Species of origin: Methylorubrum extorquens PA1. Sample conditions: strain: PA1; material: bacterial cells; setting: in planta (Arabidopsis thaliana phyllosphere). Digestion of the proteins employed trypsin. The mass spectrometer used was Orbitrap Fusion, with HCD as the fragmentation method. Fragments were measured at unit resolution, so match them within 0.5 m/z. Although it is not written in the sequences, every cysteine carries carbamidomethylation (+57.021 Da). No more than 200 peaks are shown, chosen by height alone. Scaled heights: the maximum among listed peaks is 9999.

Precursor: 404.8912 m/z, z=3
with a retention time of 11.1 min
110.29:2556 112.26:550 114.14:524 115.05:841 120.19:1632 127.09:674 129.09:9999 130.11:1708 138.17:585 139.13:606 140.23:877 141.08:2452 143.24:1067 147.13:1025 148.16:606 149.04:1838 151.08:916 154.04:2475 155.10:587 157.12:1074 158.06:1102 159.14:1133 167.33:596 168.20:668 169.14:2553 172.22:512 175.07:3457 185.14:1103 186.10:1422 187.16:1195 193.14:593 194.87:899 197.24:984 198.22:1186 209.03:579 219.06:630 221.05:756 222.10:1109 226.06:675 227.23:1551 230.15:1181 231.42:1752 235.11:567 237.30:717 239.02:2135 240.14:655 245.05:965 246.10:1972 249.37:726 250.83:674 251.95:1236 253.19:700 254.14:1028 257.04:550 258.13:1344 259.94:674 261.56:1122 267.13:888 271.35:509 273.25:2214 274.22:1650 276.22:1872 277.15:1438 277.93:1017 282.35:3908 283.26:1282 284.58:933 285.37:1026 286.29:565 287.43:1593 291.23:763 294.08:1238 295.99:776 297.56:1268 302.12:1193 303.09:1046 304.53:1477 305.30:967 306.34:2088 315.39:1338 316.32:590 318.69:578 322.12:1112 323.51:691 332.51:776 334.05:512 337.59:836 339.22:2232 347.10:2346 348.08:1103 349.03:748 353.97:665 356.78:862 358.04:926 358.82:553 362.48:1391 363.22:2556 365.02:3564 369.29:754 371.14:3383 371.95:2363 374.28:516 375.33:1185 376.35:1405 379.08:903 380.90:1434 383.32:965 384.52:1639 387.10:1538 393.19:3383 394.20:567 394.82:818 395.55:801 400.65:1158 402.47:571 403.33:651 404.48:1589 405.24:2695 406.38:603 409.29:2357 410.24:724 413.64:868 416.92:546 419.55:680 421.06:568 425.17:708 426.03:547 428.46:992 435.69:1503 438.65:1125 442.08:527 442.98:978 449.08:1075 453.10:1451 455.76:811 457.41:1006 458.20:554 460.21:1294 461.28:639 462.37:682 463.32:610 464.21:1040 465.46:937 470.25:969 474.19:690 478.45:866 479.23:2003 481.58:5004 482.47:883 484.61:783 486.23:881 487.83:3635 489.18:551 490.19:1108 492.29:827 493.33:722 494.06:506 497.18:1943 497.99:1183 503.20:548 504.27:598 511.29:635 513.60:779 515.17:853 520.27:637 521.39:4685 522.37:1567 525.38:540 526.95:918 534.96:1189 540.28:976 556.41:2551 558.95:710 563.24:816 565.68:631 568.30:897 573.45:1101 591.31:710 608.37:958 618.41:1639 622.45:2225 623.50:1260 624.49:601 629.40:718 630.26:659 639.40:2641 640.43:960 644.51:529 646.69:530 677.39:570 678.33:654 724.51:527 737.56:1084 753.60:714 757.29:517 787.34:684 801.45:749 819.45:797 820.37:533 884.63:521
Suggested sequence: THRPVTGAFAR
Estimated confidence: 99%
Modified residues: none; Formula: C53H85N19O14; Calculated mass: 1211.6523 Da; Precursor error: -0.5 ppm; Explained intensity: 13%; Observed mass: 1211.652 Da; Order not shown by the fragments: R3-P4
Labelled peaks: y1 (175.07), b2 (239.02), y2 (246.10), y10^3+ (371.14), y3 (393.19), y3 13C (394.20), y4 (464.21), y9^2+ (487.83), b4 (492.29), y5 (521.39), y5 13C (522.37), y10^2+ (556.41), b5 (591.31), y6 (622.45)